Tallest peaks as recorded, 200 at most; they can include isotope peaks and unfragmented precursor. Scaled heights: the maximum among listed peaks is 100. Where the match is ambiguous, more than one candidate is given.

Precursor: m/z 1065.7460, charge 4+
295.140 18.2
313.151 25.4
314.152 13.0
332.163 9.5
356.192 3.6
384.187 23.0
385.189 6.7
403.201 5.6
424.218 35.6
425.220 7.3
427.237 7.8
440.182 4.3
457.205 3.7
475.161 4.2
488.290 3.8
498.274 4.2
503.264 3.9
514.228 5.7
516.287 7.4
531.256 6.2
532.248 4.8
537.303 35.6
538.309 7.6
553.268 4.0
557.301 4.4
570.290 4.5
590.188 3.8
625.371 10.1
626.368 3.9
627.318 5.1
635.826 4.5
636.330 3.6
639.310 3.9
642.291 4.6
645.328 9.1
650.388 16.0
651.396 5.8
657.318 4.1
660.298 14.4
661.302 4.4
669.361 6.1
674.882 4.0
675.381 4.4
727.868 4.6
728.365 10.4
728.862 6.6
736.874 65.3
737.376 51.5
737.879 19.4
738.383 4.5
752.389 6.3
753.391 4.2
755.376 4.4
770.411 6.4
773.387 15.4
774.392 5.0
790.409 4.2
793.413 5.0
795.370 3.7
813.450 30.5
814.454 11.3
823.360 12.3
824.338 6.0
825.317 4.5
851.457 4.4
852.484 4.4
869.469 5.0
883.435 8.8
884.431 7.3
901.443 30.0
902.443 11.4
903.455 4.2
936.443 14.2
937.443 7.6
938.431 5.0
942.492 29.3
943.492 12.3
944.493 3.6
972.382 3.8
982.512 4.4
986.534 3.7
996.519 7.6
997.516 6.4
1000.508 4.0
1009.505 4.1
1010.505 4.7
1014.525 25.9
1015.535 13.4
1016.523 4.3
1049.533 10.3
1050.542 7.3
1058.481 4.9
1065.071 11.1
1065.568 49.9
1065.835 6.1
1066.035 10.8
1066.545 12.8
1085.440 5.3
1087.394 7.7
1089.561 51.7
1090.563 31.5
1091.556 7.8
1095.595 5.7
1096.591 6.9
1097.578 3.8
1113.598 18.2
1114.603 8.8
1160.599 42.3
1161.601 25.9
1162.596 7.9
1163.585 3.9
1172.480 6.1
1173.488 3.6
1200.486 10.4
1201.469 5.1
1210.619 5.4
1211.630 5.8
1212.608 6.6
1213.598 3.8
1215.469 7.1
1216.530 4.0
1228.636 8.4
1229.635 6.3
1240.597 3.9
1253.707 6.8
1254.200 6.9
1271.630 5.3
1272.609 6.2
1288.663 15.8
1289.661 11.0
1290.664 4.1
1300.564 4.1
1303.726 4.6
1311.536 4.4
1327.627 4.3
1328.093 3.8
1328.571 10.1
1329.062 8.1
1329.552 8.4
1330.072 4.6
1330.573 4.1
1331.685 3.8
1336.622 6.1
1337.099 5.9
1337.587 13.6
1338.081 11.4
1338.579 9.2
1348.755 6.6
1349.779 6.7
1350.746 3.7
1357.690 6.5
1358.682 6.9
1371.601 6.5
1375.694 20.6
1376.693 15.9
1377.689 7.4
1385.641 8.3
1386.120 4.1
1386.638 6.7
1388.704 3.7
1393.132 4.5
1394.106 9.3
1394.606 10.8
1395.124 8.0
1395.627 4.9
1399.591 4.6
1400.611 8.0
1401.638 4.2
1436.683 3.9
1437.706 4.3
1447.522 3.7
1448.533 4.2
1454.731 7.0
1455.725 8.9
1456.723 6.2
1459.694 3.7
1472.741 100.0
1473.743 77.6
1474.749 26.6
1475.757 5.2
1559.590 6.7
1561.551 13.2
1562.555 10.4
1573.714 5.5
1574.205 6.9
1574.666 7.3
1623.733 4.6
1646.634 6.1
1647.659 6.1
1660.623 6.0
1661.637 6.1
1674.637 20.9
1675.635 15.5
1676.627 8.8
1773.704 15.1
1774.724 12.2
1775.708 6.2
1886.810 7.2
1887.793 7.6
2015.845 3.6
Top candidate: MLSLAEQQLVDC[+57.0215]AQDFNNHGC[+57.0215]QGGLPSQAFEYILYNK isolated at M+1 (85%)
Modifications: carbamidomethylation on C12 and carbamidomethylation on C21
Calculated mass: 4257.9558 Da
Matched intensity: 65%
Source protein: Pro-cathepsin H (CTSH, P09668)
Position in protein: 161-197
Species: Homo sapiens
Precursor neutral mass: 4258.955 Da (M+1 peak)
Residues the ladder does not order: M1-S3, L4-A5, C12-A13, D15-C21, Q22-G24, Y35-K37
What each peak is: 295.140 internal-PSQ-H2O, 313.151 internal-PSQ, 332.163 b3, 356.192 internal-QGGL, 384.187 internal-PSQA, 385.189 internal-PSQA M+1, 424.218 y3, 425.220 y3 M+1, 427.237 b4-H2O, 440.182 internal-FEY, 457.205 internal-AEQQ, 475.161 internal-DC[+57.0215]AQ, 488.290 a5, 498.274 b5-H2O, 516.287 b5, 531.256 internal-PSQAF, 537.303 y4, 538.309 y4 M+1, 553.268 internal-FEYI, 627.318 b6-H2O, 635.826 y10-H2O^2, 636.330 y10-H2O^2 M+1, 645.328 b6, 650.388 y5, 651.396 y5 M+1, 660.298 internal-PSQAFE, 661.302 internal-PSQAFE M+1, 727.868 y12-H2O^2, 728.365 y12-NH3^2, 728.862 y12-NH3^2 M+1, 736.874 y12^2, 737.376 y12^2 M+1, 737.879 y12^2 M+2, 738.383 y12^2 M+3, 755.376 b7-H2O, 773.387 b7, 774.392 b7 M+1, 793.413 y13^2, 813.450 y6, 814.454 y6 M+1, 883.435 b8-H2O, 884.431 b8-H2O M+1, 901.443 b8, 902.443 b8 M+1, 942.492 y7, 943.492 y7 M+1, 944.493 y7 M+2, 986.534 a9, 996.519 b9-H2O, 997.516 b9-H2O M+1, 1014.525 b9, 1015.535 b9 M+1, 1089.561 y8, 1090.563 y8 M+1, 1095.595 b10-H2O, 1096.591 b10-H2O M+1, 1113.598 b10, 1114.603 b10 M+1, 1160.599 y9, 1161.601 y9 M+1, 1162.596 y9 M+2, 1210.619 b11-H2O, 1211.630 b11-H2O M+1, 1216.530 b21^2, 1228.636 b11, 1229.635 b11 M+1, 1271.630 y10-NH3, 1288.663 y10, 1289.661 y10 M+1, 1290.664 y10 M+2, 1300.564 b23-NH3^2, 1328.093 y23-NH3^2, 1328.571 b24-H2O^2, 1329.062 b24-H2O^2 M+1, 1329.552 b24-H2O^2 M+2, 1336.622 y23^2, 1337.587 b24^2, 1338.081 b24^2 M+1, 1338.579 b24^2 M+2, 1357.690 y11-H2O, 1358.682 y11-H2O M+1, 1375.694 y11, 1376.693 y11 M+1, 1377.689 y11 M+2, 1394.106 b25^2, 1394.606 b25^2 M+1, 1454.731 y12-H2O, 1455.725 y12-NH3, 1456.723 y12-NH3 M+1, 1459.694 b13, 1472.741 y12, 1473.743 y12 M+1, 1474.749 y12 M+2, 1475.757 y12 M+3

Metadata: Species sampled: Homo sapiens. Recorded for this sample: material: lung tissue; clinical group: lung adenocarcinoma tumor; method: nanoLC-MS/MS, Q Exactive Plus, data-dependent, label-free. Peptides were produced with trypsin as the protease. The fragments were produced by HCD.